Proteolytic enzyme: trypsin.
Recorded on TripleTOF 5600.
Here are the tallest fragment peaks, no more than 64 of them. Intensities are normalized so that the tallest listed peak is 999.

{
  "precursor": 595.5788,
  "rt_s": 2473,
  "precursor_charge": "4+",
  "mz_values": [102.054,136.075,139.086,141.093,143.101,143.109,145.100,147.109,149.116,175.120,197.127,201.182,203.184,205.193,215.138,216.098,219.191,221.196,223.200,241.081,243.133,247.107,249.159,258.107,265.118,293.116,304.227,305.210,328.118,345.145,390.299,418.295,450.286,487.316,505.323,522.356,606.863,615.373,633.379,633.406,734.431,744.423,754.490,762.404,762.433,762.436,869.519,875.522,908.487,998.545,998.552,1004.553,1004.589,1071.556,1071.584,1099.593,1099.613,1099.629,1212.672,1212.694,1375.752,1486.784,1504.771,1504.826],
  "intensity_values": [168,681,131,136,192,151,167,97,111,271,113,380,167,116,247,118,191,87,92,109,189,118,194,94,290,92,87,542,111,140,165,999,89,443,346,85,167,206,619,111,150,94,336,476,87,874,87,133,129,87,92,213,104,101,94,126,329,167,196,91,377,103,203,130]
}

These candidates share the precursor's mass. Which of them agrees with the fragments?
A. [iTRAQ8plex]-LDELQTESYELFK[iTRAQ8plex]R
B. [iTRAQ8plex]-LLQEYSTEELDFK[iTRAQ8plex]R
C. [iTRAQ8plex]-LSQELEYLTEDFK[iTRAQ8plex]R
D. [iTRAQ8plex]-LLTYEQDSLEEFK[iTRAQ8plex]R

C

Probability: 99%
Annotated peaks:
| m/z | ion |
|---|---|
| 102.054 | immonium E |
| 136.075 | immonium Y |
| 175.120 | y1 |
| 197.127 | int LT-18 |
| 215.138 | int LT |
| 216.098 | int SQ |
| 243.133 | int EL |
| 258.107 | int QE |
| 265.118 | int EY-28 |
| 293.116 | int EY |
| 390.299 | a1 |
| 418.295 | b1 |
| 487.316 | b2-18 |
| 505.323 | b2 |
| 615.373 | b3-18 |
| 633.379 | b3 |
| 734.431 | a4 |
| 744.423 | b4-18 |
| 754.490 | y3 |
| 762.433 | b4 |
| 869.519 | y4 |
| 875.522 | b5 |
| 998.552 | y5 |
| 1004.553 | b6 |
| 1099.613 | y6 |
| 1212.694 | y7 |
| 1375.752 | y8 |
| 1486.784 | y9-18 |
| 1504.771 | y9 |